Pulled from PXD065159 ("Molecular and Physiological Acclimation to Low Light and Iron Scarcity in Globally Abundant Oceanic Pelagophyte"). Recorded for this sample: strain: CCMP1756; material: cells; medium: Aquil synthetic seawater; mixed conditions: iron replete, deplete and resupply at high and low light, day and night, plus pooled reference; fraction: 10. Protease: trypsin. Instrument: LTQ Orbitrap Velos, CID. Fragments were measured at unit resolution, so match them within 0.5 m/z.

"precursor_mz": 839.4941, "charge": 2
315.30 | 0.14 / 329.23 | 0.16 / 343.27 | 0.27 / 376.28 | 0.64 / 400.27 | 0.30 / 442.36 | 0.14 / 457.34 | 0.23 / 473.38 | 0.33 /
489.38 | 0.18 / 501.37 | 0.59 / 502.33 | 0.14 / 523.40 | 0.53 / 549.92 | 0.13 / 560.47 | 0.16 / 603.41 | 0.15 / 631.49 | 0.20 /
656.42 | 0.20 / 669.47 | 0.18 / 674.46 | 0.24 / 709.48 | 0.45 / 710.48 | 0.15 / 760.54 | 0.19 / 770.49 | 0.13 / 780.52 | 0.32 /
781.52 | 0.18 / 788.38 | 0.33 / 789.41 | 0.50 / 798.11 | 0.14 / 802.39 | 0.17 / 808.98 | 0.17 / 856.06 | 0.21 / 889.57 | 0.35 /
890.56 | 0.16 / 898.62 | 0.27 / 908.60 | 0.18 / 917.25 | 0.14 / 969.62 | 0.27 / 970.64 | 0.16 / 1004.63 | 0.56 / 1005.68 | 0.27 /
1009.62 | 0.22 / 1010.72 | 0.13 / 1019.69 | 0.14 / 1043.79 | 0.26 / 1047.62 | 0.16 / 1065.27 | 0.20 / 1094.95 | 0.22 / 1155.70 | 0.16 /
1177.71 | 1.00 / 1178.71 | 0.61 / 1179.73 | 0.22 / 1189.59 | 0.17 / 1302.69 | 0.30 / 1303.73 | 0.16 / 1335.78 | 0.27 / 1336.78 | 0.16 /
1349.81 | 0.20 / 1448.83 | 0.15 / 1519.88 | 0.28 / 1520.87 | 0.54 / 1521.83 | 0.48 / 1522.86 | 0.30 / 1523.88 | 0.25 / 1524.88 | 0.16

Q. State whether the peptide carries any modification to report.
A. Yes. The peptide carries the following: a TMT 6/10/11-plex tag on the N-terminus and a TMT 6/10/11-plex tag on K11.

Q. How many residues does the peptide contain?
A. It has 11 residues.

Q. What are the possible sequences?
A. [TMT6plex]-LGTPATQAWFK[TMT6plex]
Match probability: 0.90
Alternative assignments: nothing close

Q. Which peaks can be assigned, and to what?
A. 315.30 (a1), 343.27 (b1), 376.28 (y1), 400.27 (b2), 473.38 (a3), 501.37 (b3), 502.33 (b3 isotope), 523.40 (y2), 669.47 (b5), 709.48 (y3), 710.48 (y3 isotope), 770.49 (b6), 780.52 (y4), 781.52 (y4 isotope), 898.62 (b7), 908.60 (y5), 969.62 (b8), 970.64 (b8 isotope), 1009.62 (y6), 1010.72 (y6 isotope), 1155.70 (b9), 1177.71 (y8), 1178.71 (y8 isotope), 1302.69 (b10), 1303.73 (b10 isotope), 1335.78 (y10), 1336.78 (y10 isotope)

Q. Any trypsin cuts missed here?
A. None were missed.

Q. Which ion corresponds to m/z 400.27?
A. Peak m/z 400.27 -> b2: the first 2 residues (LG), charge 1+.